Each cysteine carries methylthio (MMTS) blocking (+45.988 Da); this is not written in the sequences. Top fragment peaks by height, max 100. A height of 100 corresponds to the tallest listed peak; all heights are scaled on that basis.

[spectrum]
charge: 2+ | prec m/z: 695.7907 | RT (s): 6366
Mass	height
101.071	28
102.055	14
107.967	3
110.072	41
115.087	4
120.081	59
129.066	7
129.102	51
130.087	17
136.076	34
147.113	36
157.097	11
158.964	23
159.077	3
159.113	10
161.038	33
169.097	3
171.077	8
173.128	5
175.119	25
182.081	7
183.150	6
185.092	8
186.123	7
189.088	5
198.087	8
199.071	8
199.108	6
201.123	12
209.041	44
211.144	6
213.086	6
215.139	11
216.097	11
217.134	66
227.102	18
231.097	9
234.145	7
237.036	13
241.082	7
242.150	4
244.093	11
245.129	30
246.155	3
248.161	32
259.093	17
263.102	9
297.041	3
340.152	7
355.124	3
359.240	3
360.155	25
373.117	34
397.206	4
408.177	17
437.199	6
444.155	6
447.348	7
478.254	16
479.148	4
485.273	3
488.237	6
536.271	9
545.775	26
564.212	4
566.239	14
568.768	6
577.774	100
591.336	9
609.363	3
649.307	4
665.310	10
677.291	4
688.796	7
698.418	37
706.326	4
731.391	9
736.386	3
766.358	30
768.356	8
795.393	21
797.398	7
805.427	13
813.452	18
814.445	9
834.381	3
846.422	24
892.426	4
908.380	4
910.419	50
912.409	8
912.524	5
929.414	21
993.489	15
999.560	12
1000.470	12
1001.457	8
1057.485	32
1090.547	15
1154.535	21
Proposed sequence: ENM[Oxidation]AYTVECLR
Posterior probability: 99%
Other possibilities: none close
Mods: oxidation on M3; Molecular formula: C56H91N15O20S3; Share of listed intensity explained: 15%; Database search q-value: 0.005; From protein: Cytochrome b-c1 complex subunit 2, mitochondrial (UQCRC2, P22695); Measured neutral mass: 1389.567 Da; Order not fixed by the main ion series: E1-N2, C9-L10
Annotated peaks: y1 at 175.119 | y3 at 437.199 | y4 at 566.239 | y5 at 665.310 | y6 at 766.358 | y7 at 929.414 | y8 at 1000.470 | b2 at 244.093 | b3-H2O at 373.117 | b4-H2O at 444.155 | a1 at 102.055 | a2 at 216.097 | Y immonium at 136.076

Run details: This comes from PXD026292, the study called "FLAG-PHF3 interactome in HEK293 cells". The analysed material came from Homo sapiens. Proteins were cut into peptides with trypsin. Fragmentation was carried out by HCD, with Q Exactive as the instrument.